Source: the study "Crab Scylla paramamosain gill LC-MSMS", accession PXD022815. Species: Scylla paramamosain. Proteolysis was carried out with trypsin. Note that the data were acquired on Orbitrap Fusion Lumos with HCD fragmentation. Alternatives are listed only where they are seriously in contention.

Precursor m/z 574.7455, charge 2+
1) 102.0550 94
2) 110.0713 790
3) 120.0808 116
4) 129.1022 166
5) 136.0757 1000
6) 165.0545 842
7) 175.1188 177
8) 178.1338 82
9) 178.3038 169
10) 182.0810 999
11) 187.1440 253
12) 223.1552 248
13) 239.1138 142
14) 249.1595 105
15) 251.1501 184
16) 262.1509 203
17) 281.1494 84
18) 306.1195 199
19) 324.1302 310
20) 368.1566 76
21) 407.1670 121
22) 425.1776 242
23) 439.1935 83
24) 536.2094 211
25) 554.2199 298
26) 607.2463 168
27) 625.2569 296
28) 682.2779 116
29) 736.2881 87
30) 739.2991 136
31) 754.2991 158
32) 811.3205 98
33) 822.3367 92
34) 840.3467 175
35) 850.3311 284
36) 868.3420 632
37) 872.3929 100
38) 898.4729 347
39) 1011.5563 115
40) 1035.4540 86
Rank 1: GEHTEAEGGVY, probability 98%
Molecular formula: C48H69N13O20 | Monoisotopic mass: 1147.4782 Da | Error: -1.5 ppm | Bond coverage: 8 of 10
Ions assigned: 182.0810 [y1], 281.1494 [y2], 324.1302 [b3], 425.1776 [b4], 554.2199 [b5], 625.2569 [b6], 754.2991 [b7], 811.3205 [b8], 868.3420 [b9], 306.1195 [b3-H2O], 407.1670 [b4-H2O], 536.2094 [b5-H2O], 607.2463 [b6-H2O], 736.2881 [b7-H2O], 850.3311 [b9-H2O], 840.3467 [a9], 239.1138 [int HT], 368.1566 [int EHT], 439.1935 [int HTEA], 102.0550 [E immonium], 110.0713 [H immonium], 136.0757 [Y immonium]